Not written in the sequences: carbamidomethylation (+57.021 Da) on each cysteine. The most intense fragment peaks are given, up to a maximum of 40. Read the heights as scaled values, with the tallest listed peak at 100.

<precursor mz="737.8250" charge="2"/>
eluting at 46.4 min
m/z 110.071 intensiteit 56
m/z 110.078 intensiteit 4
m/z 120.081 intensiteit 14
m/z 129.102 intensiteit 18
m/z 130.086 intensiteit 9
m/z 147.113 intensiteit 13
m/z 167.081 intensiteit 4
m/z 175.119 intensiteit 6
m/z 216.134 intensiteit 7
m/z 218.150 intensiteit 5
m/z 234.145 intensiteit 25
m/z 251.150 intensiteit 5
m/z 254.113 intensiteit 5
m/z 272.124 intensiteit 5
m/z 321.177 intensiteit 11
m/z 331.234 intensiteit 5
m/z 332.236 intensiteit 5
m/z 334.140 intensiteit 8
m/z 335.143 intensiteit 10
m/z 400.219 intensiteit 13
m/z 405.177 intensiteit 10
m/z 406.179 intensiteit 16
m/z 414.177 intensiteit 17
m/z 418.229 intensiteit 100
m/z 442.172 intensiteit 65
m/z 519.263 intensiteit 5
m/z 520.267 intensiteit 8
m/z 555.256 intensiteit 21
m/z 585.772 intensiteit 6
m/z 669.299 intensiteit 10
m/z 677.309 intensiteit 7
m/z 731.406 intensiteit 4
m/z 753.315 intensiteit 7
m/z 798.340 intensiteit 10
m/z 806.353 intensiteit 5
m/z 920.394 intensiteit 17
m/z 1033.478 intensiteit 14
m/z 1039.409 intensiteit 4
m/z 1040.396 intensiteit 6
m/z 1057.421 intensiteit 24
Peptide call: (fo)-EFHLNESGDPSSK
P(correct): 0.85
Molecular formula: C62H91N17O25; Monoisotopic mass: 1473.6372 Da; Precursor error: -1.2 ppm; Matched intensity: 83%; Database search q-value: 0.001; Order not fixed by the main ion series: E1-F2, S7-D9
Explained peaks: 147.113: y1; 234.145: y2; 321.177: y3; 418.229: y4; 677.309: y7; 806.353: y8; 920.394: y9; 1033.478: y10; 585.772: y11++; 442.172: b3; 555.256: b4; 669.299: b5; 798.340: b6; 1057.421: b9; 129.102: y1-H2O; 130.086: y1-NH3; 216.134: y2-H2O; 400.219: y4-H2O; 1039.409: b9-H2O; 1040.396: b9-NH3; 414.177: a3; 251.150: int(HL); 254.113: int(PSS-H2O); 272.124: int(PSS); 110.071: immonium H; 120.081: immonium F

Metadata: Sample organism: Homo sapiens. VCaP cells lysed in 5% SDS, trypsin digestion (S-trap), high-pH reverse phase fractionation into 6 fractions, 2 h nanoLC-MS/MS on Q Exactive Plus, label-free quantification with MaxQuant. Sample details: strain: VCaP; material: prostate cancer cell line. Digestion: trypsin. Instrument = Q Exactive Plus; fragmentation = HCD.